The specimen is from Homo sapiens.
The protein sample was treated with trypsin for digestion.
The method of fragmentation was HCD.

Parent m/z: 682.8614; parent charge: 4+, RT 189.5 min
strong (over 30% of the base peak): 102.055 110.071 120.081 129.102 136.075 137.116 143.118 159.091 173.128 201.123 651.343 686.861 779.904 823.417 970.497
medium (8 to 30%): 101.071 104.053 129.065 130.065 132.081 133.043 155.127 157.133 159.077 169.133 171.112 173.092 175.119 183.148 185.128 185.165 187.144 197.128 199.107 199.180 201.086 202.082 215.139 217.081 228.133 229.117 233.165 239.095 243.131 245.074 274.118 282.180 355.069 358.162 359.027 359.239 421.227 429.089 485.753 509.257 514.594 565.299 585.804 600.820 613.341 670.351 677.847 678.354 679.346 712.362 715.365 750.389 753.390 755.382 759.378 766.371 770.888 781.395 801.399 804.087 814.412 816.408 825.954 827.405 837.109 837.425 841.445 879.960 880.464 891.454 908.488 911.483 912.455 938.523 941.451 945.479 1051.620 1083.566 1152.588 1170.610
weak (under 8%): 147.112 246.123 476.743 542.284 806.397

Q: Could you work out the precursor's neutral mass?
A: Neutral mass: 2727.416 Da; formula: (m/z − 1.00728) × 4.

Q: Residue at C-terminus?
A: Arginine, R.

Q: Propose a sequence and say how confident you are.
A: SLRQQLDELSWATALAEGERDALR (99%)

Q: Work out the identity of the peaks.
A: 101.071 -> Q immonium, 102.055 -> E immonium, 159.091 -> W immonium, 173.128 -> a2, 175.119 -> y1, 201.123 -> b2, 358.162 -> internal LDE, 359.239 -> y3, 421.227 -> b7(2+), 476.743 -> b8-H2O(2+), 485.753 -> b8(2+), 542.284 -> b9(2+), 565.299 -> y10(2+), 585.804 -> b10(2+), 600.820 -> y11(2+), 613.341 -> b5, 651.343 -> y12(2+), 677.847 -> y13-H2O(2+), 678.354 -> prec-H2O(4+), 686.861 -> y13(2+), 770.888 -> y14-H2O(2+), 779.904 -> y14(2+), 814.412 -> b22(3+), 823.417 -> y15(2+), 841.445 -> b7, 879.960 -> y16(2+), 880.464 -> y16(2+) M+1, 945.479 -> y8, 970.497 -> b8, 1083.566 -> b9, 1152.588 -> b10-H2O, 1170.610 -> b10

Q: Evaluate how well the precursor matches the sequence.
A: Calc. m/z 682.8558, error +8.2 ppm.

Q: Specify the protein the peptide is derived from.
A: Synemin (SYNM, O15061), residues 66 to 89.

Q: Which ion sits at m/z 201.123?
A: The ion b2 accounts for m/z 201.123: the first 2 residues (SL), charge 1+.